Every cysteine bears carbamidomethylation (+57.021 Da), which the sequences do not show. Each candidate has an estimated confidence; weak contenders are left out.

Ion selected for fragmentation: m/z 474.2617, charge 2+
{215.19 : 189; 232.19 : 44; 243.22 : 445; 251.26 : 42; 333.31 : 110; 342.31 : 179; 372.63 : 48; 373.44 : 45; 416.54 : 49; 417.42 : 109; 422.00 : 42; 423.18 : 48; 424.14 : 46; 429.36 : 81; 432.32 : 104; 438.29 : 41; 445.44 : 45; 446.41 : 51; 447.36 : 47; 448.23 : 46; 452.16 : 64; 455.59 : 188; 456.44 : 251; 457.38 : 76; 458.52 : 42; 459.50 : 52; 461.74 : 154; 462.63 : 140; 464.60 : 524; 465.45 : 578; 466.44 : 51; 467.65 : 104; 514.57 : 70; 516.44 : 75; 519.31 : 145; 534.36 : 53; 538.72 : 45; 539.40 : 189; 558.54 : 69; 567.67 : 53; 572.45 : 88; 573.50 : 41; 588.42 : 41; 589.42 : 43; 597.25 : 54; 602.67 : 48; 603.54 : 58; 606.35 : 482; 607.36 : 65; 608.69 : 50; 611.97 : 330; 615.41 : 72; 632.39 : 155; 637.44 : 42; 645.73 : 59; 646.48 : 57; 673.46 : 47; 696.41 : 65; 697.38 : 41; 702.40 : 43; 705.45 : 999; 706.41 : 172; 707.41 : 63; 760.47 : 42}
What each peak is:
232.19  y2
333.31  y3
432.32  y4
519.31  y5
606.35  y6
705.45  y7
243.22  b2
342.31  b3
429.36  b4
516.44  b5
615.41  b6
588.42  y6-H2O
215.19  a2 or y2-NH3
465.45  p-H2O^2
607.36  y6 M+1
706.41  y7 M+1
Shortlist:
1. LEVSSVTGR	high
Mods: none; Precursor error: +0.5 ppm; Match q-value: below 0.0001; Measured neutral mass: 946.509 Da; Order not fixed by the main ion series: L1-E2, G8-R9

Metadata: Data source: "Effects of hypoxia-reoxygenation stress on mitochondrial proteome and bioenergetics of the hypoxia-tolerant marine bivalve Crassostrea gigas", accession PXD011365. This sample is of Magallana gigas origin. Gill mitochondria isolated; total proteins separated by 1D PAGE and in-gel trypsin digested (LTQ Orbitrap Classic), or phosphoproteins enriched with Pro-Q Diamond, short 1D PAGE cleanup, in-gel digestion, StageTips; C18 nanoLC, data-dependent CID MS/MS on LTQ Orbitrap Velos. Recorded for this sample: material: gill mitochondria; extract: phosphoprotein-enriched mitochondrial proteins. Proteins were cut into peptides with trypsin. Low-resolution MS/MS; allow 0.5 m/z on fragment masses.